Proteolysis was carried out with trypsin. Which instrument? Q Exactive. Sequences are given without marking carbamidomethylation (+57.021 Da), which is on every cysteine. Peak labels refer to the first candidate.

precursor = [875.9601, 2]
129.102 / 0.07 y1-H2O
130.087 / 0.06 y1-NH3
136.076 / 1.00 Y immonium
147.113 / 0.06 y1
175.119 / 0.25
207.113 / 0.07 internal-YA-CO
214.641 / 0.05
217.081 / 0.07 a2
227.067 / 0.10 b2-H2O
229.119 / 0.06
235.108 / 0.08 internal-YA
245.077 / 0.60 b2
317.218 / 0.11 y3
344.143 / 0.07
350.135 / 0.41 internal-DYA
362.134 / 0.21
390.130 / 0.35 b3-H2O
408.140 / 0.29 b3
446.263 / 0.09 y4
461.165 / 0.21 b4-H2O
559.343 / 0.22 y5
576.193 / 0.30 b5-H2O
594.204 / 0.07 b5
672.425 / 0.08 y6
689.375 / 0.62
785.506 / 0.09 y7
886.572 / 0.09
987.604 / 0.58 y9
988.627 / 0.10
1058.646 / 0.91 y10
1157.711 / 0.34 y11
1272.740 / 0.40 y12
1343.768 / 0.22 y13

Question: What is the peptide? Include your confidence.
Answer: EDYADVATTLILEGIK
Assignment confidence: 99%